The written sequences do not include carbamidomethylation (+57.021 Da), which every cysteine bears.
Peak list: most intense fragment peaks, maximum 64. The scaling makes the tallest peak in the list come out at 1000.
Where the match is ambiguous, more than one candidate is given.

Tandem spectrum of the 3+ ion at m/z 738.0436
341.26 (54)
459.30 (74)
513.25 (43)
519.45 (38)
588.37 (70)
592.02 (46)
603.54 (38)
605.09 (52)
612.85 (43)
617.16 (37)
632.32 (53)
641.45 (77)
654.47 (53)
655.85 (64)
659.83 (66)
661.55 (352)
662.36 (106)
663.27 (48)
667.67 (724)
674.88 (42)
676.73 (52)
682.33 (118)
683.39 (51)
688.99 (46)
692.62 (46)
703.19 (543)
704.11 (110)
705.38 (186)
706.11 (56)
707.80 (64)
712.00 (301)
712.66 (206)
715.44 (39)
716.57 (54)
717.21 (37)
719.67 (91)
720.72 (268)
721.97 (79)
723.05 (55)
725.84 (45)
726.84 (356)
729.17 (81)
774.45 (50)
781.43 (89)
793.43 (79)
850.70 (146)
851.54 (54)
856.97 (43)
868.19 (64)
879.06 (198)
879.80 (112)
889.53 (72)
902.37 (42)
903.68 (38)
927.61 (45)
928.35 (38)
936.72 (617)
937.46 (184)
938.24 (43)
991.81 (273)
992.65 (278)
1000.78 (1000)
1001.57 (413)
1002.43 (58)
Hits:
1. VIQDGNTFEGEKIVYDTQR (confidence 99%)
Formula: C96H150N26O34 | Calculated monoisotopic mass: 2211.0808 Da | Mass error: +12.7 ppm | Intensity explained: 38% | Cleavages seen: 9 of 18 | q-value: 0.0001 | Neutral mass: 2211.109 Da
Peaks accounted for:
* 682.33 = y5
* 781.43 = y6
* 793.43 = y13++
* 850.70 = y14++
* 879.06 = y15++
* 936.72 = y16++
* 1000.78 = y17++
* 667.67 = y17+++
* 705.38 = y18+++
* 341.26 = b3
* 513.25 = b5
* 659.83 = b12++
* 683.39 = y5 isotope

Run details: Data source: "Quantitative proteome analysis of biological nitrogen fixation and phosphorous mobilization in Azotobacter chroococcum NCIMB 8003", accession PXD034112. Label-free quantitative proteomics of the free-living diazotroph Azotobacter chroococcum grown under nitrogen-fixing (diazotrophic) and/or phosphorus-mobilizing conditions. Cells were sampled at matched growth and consumption rates to compare proteome changes between conditions. The dataset was later reanalysed to test how statistical methods affect functional enrichment. Sample details: organism: Azotobacter chroococcum; strain: NCIMB 8003; material: cells. Peptides were generated by digestion with trypsin. The fragmentation method was CID, and the measurements were made on Orbitrap Fusion. Fragments were measured at unit resolution, so match them within 0.5 m/z.